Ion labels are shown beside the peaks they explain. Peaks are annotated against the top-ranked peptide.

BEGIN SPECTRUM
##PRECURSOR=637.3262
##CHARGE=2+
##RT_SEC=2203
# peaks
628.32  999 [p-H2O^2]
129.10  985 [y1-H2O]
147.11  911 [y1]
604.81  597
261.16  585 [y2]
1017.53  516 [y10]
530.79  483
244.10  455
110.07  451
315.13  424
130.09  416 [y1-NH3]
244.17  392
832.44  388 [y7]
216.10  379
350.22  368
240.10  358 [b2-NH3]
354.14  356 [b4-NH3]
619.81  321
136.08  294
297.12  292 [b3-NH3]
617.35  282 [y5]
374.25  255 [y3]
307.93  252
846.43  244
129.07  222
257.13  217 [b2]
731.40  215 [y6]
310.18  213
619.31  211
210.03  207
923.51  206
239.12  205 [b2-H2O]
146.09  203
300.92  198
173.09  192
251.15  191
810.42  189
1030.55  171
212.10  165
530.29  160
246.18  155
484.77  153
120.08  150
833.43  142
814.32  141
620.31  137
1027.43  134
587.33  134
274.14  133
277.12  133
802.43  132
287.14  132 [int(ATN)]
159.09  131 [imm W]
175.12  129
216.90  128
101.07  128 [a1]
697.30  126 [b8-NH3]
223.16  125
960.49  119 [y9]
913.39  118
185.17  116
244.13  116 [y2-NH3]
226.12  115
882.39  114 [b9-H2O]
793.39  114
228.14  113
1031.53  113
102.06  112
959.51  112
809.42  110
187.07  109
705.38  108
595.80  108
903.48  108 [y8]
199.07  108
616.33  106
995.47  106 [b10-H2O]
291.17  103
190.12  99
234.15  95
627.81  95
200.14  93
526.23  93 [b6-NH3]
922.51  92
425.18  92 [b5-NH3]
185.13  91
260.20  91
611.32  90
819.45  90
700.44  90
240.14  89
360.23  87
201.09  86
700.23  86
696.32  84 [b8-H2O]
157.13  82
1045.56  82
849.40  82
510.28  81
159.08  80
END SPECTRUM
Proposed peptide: QQGGATNGWLNK (almost certain, 99%)
Mods: none; Molecular formula: C54H84N18O18; Theoretical neutral mass: 1272.6211 Da; Explained intensity: 40%; Backbone bonds with an ion: 9 of 11; Neutral mass: 1272.638 Da

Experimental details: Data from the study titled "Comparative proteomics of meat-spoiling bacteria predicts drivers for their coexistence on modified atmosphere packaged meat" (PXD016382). Recorded for this sample: material: bacterial cells; medium: meat simulation medium; time: exponential growth phase. Proteolytic enzyme: trypsin. The mass spectrometer used was Q Exactive HF-X, with HCD as the fragmentation method.